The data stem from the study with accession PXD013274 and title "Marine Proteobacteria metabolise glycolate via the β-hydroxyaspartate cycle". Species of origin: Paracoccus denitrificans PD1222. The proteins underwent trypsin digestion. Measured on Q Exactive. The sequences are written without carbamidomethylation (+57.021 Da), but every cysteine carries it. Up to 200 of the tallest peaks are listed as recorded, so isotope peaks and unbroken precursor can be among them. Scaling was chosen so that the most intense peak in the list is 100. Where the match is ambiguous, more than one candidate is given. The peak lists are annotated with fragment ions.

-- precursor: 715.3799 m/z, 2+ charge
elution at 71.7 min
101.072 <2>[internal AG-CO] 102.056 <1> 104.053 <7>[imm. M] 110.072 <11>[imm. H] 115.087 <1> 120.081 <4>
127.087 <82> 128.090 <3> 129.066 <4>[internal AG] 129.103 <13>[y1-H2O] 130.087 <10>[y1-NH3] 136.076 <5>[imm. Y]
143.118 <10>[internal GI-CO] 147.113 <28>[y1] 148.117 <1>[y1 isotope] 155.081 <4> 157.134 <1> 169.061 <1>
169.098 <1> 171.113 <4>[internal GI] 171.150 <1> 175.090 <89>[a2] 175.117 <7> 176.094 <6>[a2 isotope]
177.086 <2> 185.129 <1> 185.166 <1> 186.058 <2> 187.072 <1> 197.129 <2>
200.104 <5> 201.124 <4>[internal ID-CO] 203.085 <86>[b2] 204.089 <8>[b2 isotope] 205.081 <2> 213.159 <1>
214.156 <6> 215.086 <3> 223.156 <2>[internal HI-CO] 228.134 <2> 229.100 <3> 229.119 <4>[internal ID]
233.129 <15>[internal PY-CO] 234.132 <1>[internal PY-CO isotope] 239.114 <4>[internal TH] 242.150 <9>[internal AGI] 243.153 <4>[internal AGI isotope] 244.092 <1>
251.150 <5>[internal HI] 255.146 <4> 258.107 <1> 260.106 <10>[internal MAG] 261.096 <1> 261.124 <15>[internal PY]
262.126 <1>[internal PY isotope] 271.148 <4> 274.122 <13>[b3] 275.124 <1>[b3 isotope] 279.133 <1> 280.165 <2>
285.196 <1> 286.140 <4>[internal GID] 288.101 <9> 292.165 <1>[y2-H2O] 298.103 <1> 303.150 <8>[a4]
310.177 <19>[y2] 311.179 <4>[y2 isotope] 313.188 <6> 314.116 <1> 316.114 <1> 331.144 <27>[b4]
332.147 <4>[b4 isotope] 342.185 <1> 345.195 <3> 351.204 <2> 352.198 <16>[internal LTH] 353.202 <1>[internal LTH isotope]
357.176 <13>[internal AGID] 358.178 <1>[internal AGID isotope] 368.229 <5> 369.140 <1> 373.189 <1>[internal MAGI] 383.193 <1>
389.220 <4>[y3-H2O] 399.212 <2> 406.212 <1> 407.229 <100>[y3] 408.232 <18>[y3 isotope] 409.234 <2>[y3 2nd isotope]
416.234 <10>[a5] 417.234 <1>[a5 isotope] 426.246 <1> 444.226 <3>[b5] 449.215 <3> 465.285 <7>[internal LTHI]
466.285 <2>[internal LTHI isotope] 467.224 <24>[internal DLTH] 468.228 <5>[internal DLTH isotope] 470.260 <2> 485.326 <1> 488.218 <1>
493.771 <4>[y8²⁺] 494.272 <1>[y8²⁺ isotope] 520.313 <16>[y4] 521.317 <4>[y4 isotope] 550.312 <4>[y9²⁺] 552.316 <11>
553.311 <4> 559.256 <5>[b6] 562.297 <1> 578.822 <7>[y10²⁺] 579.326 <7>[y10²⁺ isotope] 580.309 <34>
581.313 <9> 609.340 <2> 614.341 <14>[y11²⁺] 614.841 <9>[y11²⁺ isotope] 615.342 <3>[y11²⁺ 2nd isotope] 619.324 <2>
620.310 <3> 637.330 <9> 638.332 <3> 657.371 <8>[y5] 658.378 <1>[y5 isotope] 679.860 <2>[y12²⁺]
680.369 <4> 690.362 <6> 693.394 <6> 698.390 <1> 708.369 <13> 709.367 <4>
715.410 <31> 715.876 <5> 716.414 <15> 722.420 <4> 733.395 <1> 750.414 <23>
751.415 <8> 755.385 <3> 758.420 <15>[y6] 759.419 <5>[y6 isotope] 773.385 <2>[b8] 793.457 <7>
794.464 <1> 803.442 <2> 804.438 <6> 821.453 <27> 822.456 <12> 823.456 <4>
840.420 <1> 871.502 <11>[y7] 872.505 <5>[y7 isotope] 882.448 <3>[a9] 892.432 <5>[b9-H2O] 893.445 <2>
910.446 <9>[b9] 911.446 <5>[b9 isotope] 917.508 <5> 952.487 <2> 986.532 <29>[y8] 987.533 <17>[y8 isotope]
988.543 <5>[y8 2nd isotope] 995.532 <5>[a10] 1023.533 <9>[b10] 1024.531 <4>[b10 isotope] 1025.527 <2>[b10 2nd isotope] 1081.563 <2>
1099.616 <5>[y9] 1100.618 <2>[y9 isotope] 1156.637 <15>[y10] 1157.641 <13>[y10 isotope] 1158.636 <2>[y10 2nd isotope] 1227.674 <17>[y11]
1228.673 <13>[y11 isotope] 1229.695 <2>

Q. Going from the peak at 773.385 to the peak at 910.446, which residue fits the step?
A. The match is histidine (H): gap 137.061, residue mass 137.059.

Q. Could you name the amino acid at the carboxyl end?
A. It is lysine (K).

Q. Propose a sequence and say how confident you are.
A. AMAGIDLTHIPYK
Confidence: 0.99
Close rivals: none found

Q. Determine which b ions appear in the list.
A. b2, b3, b4, b5, b6, b8, b9 and b10.

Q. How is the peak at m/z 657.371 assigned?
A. The ion observed at m/z 657.371 is y5. It represents the last 5 residues (HIPYK), charge 1+.